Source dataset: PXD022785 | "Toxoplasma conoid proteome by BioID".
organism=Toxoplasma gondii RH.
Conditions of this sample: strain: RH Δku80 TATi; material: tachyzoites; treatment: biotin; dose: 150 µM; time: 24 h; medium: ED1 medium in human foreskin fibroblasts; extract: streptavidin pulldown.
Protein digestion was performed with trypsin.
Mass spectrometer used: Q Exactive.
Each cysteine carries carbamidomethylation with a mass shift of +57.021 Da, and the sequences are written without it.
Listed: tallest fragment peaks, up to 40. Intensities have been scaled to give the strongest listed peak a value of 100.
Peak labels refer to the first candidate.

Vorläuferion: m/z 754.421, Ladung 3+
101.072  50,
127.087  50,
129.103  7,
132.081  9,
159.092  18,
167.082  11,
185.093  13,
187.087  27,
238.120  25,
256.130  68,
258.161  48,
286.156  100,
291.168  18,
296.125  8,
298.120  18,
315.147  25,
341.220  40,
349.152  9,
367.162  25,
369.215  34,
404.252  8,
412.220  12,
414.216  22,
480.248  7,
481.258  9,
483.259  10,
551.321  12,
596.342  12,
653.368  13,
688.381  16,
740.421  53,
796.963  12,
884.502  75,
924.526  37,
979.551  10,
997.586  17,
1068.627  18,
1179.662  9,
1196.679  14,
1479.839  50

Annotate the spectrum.
101.07,imm(Q)
129.10,y1-H2O
159.09,imm(W)
167.08,PS-H2O internal
185.09,PS internal
238.12,PSA-H2O internal
256.13,PSA internal
258.16,a2
286.16,b2
291.17,y3
315.15,WQ internal
369.22,PSAL internal
404.25,y4
412.22,PSVQ internal
414.22,b3
481.26,PVHF internal
483.26,PSVQA internal
551.32,y5
596.34,PSVQAL internal
688.38,y6
740.42,y14++
796.96,y15++
884.50,y8
924.53,y18++
979.55,y19-H2O++
997.59,y9
1068.63,y10
1179.66,y11-NH3
1196.68,y11
1479.84,y14

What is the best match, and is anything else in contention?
{"VWQPSALPSVQALPVHFISGK": 0.99}

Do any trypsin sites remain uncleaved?
No missed cleavages.

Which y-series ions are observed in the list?
y3, y4, y5, y6, y8, y9, y10, y11, y14, y15 and y18.